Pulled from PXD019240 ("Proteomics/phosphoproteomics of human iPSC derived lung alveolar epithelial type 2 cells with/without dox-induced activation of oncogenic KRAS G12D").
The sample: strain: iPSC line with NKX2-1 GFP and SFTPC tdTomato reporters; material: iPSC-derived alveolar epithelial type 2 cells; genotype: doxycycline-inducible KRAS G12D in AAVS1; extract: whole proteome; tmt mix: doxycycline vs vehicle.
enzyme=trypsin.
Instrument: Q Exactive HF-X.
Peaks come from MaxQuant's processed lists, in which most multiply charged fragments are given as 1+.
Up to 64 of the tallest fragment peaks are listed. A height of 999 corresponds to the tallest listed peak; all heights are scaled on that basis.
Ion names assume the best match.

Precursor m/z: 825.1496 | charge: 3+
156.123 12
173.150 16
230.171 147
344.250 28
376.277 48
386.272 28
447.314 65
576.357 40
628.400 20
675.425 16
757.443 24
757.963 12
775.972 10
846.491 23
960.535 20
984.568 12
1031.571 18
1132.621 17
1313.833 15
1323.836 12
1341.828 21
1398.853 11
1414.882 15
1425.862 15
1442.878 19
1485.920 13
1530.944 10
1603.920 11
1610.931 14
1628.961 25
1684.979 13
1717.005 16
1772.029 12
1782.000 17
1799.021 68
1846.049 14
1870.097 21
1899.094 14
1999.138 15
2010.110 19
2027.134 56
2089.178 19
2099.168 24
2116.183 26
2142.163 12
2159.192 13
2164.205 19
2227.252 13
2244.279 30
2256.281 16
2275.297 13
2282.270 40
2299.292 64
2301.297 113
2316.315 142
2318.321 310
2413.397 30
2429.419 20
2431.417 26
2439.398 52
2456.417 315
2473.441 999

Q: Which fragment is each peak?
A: 376.28 -> y1 +K[TMT6plex] | 447.31 -> y2 +A | 576.36 -> y3 +E | 675.43 -> y4 +V | 846.49 -> y6 +GN | 960.54 -> y7 +N | 1031.57 -> y8 +A | 1132.62 -> y9 +T | 1603.92 -> y11 +NK[TMT6plex] | 1717.01 -> y12 +L | 1846.05 -> y13 +E | 386.27 -> b1 +[TMT6plex]-R | 628.40 -> b3 +IE | 757.44 -> b4 +E | 984.57 -> b6 +LN | 1341.83 -> b7 +K[TMT6plex] | 1442.88 -> b8 +T | 1684.98 -> b11 +ANG | 1799.02 -> b12 +N | 2027.13 -> b14 +VE | 1425.86 -> b8-NH3 | 1610.93 -> b10-NH3 | 1782.00 -> b12-NH3 | 2010.11 -> b14-NH3 | 1313.83 -> a7 | 1414.88 -> a8 | 1999.14 -> a14 | 2473.44 -> prec | 230.17 -> intact tag

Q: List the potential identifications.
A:
#1 [TMT6plex]-RIEELNK[TMT6plex]TANGNVEAK[TMT6plex]: 0.99

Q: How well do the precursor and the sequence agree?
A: Taking 825.1496 as the calculated m/z, the error equals 0.0 ppm.

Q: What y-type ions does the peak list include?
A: y1, y2, y3, y4, y6, y7, y8, y9, y11, y12 and y13.

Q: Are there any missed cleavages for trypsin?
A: The sequence shows 2: after R1 and K7.

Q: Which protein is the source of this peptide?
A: Metastasis-associated protein MTA1 (MTA1, Q13330), residues 26 to 41 (other genes whose proteins hold it: 1).